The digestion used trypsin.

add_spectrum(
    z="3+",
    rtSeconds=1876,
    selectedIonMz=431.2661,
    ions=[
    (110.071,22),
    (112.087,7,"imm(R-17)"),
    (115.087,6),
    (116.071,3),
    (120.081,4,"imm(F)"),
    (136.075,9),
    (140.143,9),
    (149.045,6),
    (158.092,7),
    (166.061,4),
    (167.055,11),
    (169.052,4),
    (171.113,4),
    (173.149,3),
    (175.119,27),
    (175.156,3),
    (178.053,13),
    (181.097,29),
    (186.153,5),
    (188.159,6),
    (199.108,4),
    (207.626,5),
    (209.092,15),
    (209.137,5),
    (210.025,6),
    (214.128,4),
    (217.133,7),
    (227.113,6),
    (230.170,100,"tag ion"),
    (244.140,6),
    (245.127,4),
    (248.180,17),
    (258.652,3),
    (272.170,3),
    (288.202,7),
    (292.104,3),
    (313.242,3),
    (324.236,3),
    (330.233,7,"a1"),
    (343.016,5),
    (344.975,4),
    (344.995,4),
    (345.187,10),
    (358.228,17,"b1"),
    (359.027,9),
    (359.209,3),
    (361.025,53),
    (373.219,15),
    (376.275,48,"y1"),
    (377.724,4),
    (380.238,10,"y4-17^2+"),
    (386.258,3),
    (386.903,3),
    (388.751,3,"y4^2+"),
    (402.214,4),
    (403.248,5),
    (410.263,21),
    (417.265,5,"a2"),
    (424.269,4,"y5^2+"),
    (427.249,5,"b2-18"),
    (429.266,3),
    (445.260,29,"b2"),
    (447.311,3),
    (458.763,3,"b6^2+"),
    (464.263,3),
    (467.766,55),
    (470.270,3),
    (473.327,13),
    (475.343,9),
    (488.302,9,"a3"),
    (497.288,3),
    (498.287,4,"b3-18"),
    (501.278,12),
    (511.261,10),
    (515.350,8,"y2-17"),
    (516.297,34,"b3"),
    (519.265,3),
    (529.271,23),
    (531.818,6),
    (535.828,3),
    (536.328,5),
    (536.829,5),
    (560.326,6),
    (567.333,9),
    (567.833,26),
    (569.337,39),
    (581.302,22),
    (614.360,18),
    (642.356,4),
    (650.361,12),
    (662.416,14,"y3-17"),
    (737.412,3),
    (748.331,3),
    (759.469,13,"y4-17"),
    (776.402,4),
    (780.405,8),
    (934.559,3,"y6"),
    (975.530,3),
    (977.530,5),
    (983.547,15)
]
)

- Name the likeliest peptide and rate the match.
  [TMT6plex]-QSAPFRK[TMT6plex]
Conf.: 90%

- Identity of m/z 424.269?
  m/z 424.269, ion y5^2+, the last 5 residues (APFRK), charge 2+.

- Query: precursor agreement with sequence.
  The mass error is -3.8 ppm, as the calculated m/z is 431.2677.

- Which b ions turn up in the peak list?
  b1, b2, b3 and b6.